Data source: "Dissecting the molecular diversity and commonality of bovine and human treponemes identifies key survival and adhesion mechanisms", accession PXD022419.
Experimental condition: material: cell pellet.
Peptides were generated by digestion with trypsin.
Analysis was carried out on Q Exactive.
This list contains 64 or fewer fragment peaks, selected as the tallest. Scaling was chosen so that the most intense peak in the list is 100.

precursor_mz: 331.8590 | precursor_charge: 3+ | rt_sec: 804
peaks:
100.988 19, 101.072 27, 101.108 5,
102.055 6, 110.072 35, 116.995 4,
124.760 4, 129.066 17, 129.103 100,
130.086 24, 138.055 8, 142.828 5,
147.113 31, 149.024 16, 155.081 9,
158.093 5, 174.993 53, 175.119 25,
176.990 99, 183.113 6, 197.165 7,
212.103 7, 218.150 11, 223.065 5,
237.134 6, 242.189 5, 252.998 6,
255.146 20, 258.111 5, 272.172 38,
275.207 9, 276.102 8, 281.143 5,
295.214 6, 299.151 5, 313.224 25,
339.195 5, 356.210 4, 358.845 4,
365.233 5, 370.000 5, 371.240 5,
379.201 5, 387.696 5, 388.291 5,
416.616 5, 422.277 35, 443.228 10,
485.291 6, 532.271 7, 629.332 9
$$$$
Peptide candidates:
- KVHSGNVPR: secure, 99%
Mods: none | Formula: C42H72N16O12 | Precursor error: +3.6 ppm | Share of listed intensity explained: 20% | Cleavages seen: 5 of 8 | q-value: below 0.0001 | Precursor neutral mass: 992.555 Da | Order not fixed by the main ion series: K1-H3, S4-G5
Fragment matches:
* 175.119 = y1
* 272.172 = y2
* 371.240 = y3
* 485.291 = y4
* 629.332 = y6
* 365.233 = b3
* 255.146 = b5^2
* 158.093 = y1-NH3
* 101.108 = a1
* 110.072 = Imm-H